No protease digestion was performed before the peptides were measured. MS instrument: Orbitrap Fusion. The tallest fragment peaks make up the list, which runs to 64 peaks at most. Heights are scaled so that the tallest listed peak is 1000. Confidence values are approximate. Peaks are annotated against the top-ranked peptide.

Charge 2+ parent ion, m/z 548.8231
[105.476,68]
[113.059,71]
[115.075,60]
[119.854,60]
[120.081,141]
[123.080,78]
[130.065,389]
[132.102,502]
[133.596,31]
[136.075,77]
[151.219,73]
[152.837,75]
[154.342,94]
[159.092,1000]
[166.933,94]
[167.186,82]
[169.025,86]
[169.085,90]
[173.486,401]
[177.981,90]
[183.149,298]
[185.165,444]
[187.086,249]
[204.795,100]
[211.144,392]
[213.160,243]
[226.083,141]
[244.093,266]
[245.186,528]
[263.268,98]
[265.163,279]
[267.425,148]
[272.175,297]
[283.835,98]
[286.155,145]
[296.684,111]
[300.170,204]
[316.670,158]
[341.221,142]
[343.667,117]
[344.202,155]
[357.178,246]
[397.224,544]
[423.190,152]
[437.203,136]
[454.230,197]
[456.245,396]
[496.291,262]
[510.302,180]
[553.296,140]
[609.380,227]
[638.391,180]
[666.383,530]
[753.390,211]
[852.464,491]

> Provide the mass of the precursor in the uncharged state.
The neutral mass is 1095.632 Da, from (m/z − 1.00728) × 2.

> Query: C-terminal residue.
L/I (leucine or isoleucine).

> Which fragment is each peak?
132.102 y1 +L | 245.186 y2 +L | 213.160 b2 +VL | 341.221 b3 +Q | 456.245 b4 +D | 553.296 b5 +P | 666.383 b6 +I | 852.464 b7 +W | 185.165 a2 | 638.391 a6 | 357.178 internal LQD | 397.224 internal PIW | 454.230 internal LQDP | 159.092 Imm-W

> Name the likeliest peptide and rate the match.
VLQDPIWLL
Confidence in the match: fairly high
Other candidates: LVDGAPLWLL (very low)
More than one sequence is compatible with the scan.

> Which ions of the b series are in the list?
b2, b3, b4, b5, b6 and b7.

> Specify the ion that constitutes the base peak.
The ion at m/z 159.092 is Imm-W, corresponding to the immonium ion of tryptophan.

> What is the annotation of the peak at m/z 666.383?
Peak m/z 666.383 -> b6: the first 6 residues (VLQDPI), charge 1+.